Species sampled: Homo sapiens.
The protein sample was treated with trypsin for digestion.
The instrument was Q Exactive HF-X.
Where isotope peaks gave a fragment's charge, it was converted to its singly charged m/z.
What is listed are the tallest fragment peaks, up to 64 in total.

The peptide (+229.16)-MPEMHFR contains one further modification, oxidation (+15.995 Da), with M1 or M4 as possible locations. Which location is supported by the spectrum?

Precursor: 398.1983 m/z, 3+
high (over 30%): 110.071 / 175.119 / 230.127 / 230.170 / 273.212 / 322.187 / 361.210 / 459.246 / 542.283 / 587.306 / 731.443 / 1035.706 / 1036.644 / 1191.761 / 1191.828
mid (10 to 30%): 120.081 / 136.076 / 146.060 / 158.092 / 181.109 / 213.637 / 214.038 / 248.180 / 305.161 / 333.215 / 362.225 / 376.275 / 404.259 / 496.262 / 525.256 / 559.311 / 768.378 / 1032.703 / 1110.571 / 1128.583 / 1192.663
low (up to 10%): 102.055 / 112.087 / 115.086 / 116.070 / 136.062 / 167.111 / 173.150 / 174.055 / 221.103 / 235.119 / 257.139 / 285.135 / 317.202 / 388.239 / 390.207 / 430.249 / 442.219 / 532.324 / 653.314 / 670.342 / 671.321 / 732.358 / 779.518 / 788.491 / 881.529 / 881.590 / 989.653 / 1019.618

The site is M4, that is, (+229.16)-MPEM(+15.99)HFR. ion(s): b1 at 361.210 and b3 at 587.306 | fits: M4 | does not fit: M1.

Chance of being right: 95%
Peak identities: 102.055 (immonium E) | 110.071 (immonium H) | 112.087 (immonium R-NH3) | 120.081 (immonium F) | 158.092 (y1-NH3) | 175.119 (y1) | 230.127 (y3++) | 230.170 (whole tag) | 305.161 (y2-NH3) | 322.187 (y2) | 333.215 (a1) | 361.210 (b1) | 442.219 (y3-NH3) | 459.246 (y3) | 542.283 (y4-CH4SO) | 559.311 (a3) | 587.306 (b3) | 670.342 (b4-CH4SO) | 671.321 (y5-CH4SO) | 768.378 (y6-CH4SO)